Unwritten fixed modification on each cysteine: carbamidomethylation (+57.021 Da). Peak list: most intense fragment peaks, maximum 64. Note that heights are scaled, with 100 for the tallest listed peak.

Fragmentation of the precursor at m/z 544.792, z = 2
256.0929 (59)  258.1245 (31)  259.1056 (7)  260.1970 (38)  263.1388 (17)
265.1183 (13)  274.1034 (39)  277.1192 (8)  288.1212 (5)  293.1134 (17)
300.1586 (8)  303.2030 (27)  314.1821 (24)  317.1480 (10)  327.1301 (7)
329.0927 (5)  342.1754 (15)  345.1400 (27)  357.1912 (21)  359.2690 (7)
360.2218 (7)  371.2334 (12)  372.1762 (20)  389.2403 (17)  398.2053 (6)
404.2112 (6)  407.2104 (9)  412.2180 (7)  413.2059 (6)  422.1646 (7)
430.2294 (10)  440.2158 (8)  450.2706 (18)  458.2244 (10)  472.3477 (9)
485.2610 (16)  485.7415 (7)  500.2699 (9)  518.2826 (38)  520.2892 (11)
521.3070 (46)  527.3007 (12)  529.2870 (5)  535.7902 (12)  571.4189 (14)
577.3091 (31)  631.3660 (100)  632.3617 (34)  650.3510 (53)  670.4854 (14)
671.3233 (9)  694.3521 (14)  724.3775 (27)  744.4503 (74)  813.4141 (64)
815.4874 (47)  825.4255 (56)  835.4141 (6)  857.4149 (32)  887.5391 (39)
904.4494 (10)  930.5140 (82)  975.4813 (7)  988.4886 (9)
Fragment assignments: 256.0929 = b3-H2O, 260.1970 = y2, 274.1034 = b3, 288.1212 = int. TDA, 317.1480 = a4, 327.1301 = b4-H2O, 345.1400 = b4, 372.1762 = int. LEE, 389.2403 = y3, 430.2294 = a5, 440.2158 = b5-H2O, 458.2244 = b5, 485.2610 = int. LLEE, 500.2699 = y4-H2O, 518.2826 = y4, 535.7902 = prec-H2O++, 631.3660 = y5, 744.4503 = y6, 815.4874 = y7, 930.5140 = y8
Candidate peptides:
1. GTDALLEEIK 90%
Modifications: none; Calculated monoisotopic mass: 1087.5761 Da; Bonds covered: 7 of 9; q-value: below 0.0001; Taxon: Myxococcus xanthus; Measured neutral mass: 1087.569 Da; Residues whose order the peaks leave open: G1-T2, I9-K10
Probably co-isolated: VYTFGPTFR [z=2] - 263.1388 = b2, 520.2892 = y4, 577.3091 = y5, 724.3775 = y6, 825.4255 = y7, 988.4886 = y8

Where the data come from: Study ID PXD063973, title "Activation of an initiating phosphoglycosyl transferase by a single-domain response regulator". Taxon: Myxococcus xanthus DK 1622. Experimental condition: strain: DK1622 background; material: cells. Proteins were proteolysed with trypsin. Fragmentation: HCD; instrument: Orbitrap Exploris 480.